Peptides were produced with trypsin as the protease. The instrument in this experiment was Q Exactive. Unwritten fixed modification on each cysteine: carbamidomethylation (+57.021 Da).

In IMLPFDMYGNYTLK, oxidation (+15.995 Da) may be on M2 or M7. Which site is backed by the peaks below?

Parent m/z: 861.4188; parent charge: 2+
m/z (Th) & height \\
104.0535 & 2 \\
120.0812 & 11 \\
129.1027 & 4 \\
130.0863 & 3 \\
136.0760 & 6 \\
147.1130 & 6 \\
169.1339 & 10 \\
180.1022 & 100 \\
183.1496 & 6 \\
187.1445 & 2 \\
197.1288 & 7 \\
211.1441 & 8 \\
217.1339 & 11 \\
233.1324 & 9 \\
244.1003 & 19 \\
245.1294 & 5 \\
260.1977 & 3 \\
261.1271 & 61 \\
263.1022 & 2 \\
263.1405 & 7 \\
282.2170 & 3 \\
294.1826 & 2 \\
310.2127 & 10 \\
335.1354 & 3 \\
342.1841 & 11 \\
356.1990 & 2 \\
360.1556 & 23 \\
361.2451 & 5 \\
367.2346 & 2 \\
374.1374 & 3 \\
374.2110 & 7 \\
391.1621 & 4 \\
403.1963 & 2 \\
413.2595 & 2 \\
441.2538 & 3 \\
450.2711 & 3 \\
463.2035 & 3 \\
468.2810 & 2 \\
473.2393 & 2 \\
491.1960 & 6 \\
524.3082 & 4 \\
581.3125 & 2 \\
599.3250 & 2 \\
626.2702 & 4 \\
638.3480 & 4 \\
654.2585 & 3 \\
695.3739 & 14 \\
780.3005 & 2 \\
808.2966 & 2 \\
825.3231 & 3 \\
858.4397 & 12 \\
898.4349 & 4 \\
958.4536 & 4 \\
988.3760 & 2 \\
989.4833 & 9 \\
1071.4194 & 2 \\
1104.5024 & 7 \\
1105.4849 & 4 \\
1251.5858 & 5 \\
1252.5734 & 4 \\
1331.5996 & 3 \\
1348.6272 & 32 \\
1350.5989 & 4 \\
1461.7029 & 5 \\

b2 at 261.1271, y8 at 989.4833 and y11 at 1348.6272 will fit M2 but will not fit M7. M2 is the modified position, so the peptide reads IM[Oxidation]LPFDMYGNYTLK.

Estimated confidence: firm
Peak annotations: y1 = 147.1130 | y2 = 260.1977 | y3 = 361.2451 | y4 = 524.3082 | y5 = 638.3480 | y6 = 695.3739 | y7 = 858.4397 | y8 = 989.4833 | y9 = 1104.5024 | y11 = 1348.6272 | y12 = 1461.7029 | b2 = 261.1271 | b3 = 374.2110 | y1-H2O = 129.1027 | y1-NH3 = 130.0863 | y11-NH3 = 1331.5996 | b2-CH4SO = 197.1288 | b3-CH4SO = 310.2127 | b3-H2O = 356.1990 | a2 = 233.1324 | internal LP-CO = 183.1496 | internal LP = 211.1441 | internal PF-CO = 217.1339 | internal PF = 245.1294 | internal FD = 263.1022 | internal YGN = 335.1354 | internal PFD = 360.1556 | internal LPFD = 473.2393 | internal PFDM = 491.1960 | internal PFDMY = 654.2585 | imm(M) = 104.0535 | imm(F) = 120.0812 | imm(Y) = 136.0760